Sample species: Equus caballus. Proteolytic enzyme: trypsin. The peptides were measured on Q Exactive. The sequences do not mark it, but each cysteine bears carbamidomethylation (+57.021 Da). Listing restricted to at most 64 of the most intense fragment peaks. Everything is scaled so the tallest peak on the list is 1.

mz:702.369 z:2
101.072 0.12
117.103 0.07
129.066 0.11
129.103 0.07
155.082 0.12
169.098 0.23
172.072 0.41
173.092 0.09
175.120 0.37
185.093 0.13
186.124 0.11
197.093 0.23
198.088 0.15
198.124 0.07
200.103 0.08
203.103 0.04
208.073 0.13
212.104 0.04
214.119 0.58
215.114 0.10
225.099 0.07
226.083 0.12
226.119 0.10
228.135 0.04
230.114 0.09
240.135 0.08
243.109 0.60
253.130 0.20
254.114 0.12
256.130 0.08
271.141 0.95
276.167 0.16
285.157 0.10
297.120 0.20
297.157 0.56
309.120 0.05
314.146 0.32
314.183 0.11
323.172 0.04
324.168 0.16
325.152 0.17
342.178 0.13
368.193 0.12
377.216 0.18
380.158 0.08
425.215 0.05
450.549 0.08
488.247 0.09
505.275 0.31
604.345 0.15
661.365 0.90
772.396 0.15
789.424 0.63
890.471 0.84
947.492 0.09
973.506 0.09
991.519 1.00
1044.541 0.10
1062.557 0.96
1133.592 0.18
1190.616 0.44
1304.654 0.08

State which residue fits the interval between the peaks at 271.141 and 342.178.
The spacing comes out at 71.037. That corresponds to alanine (A), residue mass 71.037.

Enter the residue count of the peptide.
14 residues long.

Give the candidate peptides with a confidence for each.
VNGAATTQGVQTTR (very high)

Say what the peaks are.
immonium Q at 101.072; internal GA at 129.066; internal AT-H2O at 155.082; internal NG at 172.072; internal AT at 173.092; y1 at 175.120; internal TT-H2O at 185.093; a2 at 186.124; b2-NH3 at 197.093; internal GAA at 200.103; internal TT at 203.103; internal TQ-H2O at 212.104; b2 at 214.119; internal VQ at 228.135; internal TQ at 230.114; internal NGA at 243.109; b3-H2O at 253.130; b3-NH3 at 254.114; b3 at 271.141; y2 at 276.167; internal QGV at 285.157; internal NGAA at 314.146; a4 at 314.183; b4-H2O at 324.168; b4-NH3 at 325.152; b4 at 342.178; y3 at 377.216; y4-NH3 at 488.247; y4 at 505.275; y5 at 604.345; y6 at 661.365; y7-NH3 at 772.396; y7 at 789.424; y8 at 890.471; y9-H2O at 973.506; y9 at 991.519; y10-H2O at 1044.541; y10 at 1062.557; y11 at 1133.592; y12 at 1190.616; y13 at 1304.654

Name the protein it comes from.
Immmunoglobulin lambda light chain variable region (IGL, A0A0A1E6A8), residues 174 to 187.

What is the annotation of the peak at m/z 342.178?
The peak at m/z 342.178 is assigned to b4, which represents the first 4 residues (VNGA), charge 1+.